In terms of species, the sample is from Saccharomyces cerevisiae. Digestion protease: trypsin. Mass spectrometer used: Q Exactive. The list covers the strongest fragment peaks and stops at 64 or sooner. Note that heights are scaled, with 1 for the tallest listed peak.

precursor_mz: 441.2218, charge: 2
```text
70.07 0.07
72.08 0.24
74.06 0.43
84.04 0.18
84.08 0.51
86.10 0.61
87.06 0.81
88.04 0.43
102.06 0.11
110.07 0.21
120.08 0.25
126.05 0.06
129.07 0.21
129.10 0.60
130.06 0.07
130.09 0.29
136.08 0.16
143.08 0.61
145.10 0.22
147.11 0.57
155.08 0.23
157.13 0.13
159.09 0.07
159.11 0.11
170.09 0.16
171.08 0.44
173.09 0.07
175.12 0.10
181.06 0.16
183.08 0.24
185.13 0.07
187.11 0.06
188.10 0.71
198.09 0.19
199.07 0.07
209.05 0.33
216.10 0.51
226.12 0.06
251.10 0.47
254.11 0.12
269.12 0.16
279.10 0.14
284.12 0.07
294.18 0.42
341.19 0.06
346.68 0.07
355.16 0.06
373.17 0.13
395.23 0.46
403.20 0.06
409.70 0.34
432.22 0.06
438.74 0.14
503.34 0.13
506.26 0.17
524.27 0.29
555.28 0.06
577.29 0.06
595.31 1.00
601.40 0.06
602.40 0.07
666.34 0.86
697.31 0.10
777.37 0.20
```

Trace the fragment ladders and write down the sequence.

Precursor at m/z 441.2218 and 2+, hence neutral mass 880.429 Da.

y series | from C-terminus | start H2O + H+ (19.018):
y1 147.11: +128.09 = K
y2 294.18: +147.07 = F
y3 395.23: +101.05 = T
y4 524.27: +129.04 = E
y5 595.31: +71.04 = A
y6 666.34: +71.03 = A
MH+ exceeds the last y ion by 215.10, corresponding to possibly N + T, or Q + S (order not shown)

Result: [215.10]AAETFK, incomplete where a mass is shown.

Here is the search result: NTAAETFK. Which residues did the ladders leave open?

215.10: NT, 215.091 by calculation
Its calculated mass is 880.429 Da, and the precursor gives 880.429.

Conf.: 0.99
Marked peaks:
| m/z | ion |
|---|---|
| 74.06 | T immonium |
| 84.04 | E-H2O immonium |
| 84.08 | K-NH3 immonium |
| 87.06 | a1 |
| 102.06 | E immonium |
| 120.08 | F immonium |
| 129.10 | y1-H2O |
| 130.09 | y1-NH3 |
| 143.08 | int. AA |
| 145.10 | int. TA-CO |
| 147.11 | y1 |
| 155.08 | int. TA-H2O |
| 173.09 | int. TA |
| 188.10 | a2 |
| 198.09 | b2-H2O |
| 199.07 | b2-NH3 |
| 216.10 | b2 |
| 269.12 | b3-H2O |
| 294.18 | y2 |
| 373.17 | int. TAAE |
| 395.23 | y3 |
| 432.22 | p-H2O++ |
| 506.26 | y4-H2O |
| 524.27 | y4 |
| 577.29 | y5-H2O |
| 595.31 | y5 |
| 666.34 | y6 |